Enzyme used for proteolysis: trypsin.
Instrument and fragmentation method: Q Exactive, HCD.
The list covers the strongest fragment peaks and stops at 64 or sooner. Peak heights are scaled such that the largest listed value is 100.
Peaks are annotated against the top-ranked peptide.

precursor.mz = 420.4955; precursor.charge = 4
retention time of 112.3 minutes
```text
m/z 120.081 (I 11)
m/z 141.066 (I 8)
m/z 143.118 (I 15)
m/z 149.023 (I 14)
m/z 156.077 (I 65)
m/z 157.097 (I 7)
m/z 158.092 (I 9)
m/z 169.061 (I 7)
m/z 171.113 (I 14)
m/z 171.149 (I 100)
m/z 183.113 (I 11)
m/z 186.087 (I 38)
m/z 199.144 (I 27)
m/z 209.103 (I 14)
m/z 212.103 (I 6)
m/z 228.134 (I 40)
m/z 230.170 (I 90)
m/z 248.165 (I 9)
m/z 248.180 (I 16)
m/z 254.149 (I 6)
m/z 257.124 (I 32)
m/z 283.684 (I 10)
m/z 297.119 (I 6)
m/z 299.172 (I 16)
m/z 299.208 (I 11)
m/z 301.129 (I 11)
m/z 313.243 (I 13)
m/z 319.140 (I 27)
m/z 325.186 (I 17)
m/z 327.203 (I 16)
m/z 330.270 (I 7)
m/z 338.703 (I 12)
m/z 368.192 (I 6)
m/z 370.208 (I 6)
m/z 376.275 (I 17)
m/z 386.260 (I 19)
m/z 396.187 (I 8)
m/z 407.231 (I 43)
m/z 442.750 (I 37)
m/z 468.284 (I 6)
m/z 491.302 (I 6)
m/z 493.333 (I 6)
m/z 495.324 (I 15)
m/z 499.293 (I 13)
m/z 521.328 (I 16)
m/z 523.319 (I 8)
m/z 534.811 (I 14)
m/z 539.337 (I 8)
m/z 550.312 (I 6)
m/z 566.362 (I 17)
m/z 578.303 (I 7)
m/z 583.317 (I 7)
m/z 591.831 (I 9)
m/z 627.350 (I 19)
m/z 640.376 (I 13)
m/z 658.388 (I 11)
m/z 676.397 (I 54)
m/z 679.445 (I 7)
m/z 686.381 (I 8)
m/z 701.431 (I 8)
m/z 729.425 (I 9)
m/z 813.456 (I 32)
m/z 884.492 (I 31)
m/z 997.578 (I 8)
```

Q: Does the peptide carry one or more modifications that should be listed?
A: Yes. Reportable: a TMT 6/10/11-plex tag on K12.

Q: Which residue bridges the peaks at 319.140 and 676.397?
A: Spacing 357.257 -> lysine (K) with a TMT 6/10/11-plex tag, residue mass 357.258.

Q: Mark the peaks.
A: 156.077 y1 +H | 319.140 y2 +Y | 676.397 y3 +K[TMT6plex] | 338.703 y3(2+) | 813.456 y4 +H | 407.231 y4(2+) | 884.492 y5 +A | 442.750 y5(2+) | 997.578 y6 +L | 499.293 y6(2+) | 534.811 y7(2+) +A | 591.831 y8(2+) +N | 627.350 y9(2+) +A | 199.144 b2 +VV | 327.203 b4 +AG | 301.129 y2-18 | 658.388 y3-18 | 583.317 y8-17(2+) | 171.149 a2 | 299.208 a4 | 143.118 internal VA-28 | 157.097 internal GV | 158.092 internal AN-28 | 171.113 internal VA | 186.087 internal AN | 209.103 internal AH | 228.134 internal VAG | 257.124 internal ANA | 299.172 internal NAL | 370.208 internal ANAL | 493.333 internal K[TMT6plex]Y-28 | 495.324 internal HK[TMT6plex] | 521.328 internal K[TMT6plex]Y | 566.362 internal AHK[TMT6plex] | 679.445 internal LAHK[TMT6plex] | 729.425 internal AHK[TMT6plex]Y | 230.170 cleaved tag

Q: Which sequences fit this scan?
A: VVAGVANALAHK[TMT6plex]YH [99%]

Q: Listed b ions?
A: b2 and b4.

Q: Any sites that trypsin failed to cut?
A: Count: 1. Location: after K12.